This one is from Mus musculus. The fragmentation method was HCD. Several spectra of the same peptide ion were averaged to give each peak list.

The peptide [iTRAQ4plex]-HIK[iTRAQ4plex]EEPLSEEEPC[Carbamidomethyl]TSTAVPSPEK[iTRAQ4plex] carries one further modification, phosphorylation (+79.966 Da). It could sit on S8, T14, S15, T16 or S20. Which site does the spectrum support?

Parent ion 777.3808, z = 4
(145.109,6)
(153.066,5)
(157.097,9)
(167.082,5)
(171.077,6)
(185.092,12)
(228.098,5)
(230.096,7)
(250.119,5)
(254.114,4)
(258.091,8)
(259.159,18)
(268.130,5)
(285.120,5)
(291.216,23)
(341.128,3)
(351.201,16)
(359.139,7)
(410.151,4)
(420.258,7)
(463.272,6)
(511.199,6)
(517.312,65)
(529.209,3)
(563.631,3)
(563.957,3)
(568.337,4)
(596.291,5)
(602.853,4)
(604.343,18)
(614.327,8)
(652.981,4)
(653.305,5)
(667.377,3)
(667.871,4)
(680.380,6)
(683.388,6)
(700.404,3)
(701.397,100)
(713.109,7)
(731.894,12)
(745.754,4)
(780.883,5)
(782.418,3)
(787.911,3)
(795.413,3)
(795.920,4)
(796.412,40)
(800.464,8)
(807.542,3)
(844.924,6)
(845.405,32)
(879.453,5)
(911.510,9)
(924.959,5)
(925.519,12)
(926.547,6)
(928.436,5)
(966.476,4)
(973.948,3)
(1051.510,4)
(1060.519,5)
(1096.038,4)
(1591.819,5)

The assignment to S8 agrees with b12+++ at 596.291, b10++ at 780.883 and b13++ at 973.948, while the assignment to T14 does not. On the basis of b12+++ at 596.291, b10++ at 780.883 and b13++ at 973.948, the site that fits is S8, not S15. On the basis of b12+++ at 596.291, b10++ at 780.883 and b13++ at 973.948, the site that fits is S8, not T16. Modification site S8, peptide [iTRAQ4plex]-HIK[iTRAQ4plex]EEPLS[Phospho]EEEPC[Carbamidomethyl]TSTAVPSPEK[iTRAQ4plex].

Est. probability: 0.99
Fragment matches:
145.109: cleaved tag
157.097: int. PS-CO
167.082: int. PS-H2O
185.092: int. PS
230.096: int. PC[Carbamidomethyl]-CO
258.091: int. PC[Carbamidomethyl]
259.159: y3++
291.216: y1
341.128: int. PC[Carbamidomethyl]T-H2O
351.201: y5++
359.139: int. PC[Carbamidomethyl]T
420.258: y2
463.272: b5++
517.312: y3
568.337: b7++
596.291: b12+++
602.853: b8-H3PO4++
604.343: y4
667.377: b9-H3PO4++
667.871: b9-H3PO4++ iso1
683.388: y5-H2O
701.397: y5
731.894: b10-H3PO4++
780.883: b10++
796.412: b11-H3PO4++
800.464: y6
845.405: b11++
924.959: b13-H3PO4++
973.948: b13++
1591.819: b11-H3PO4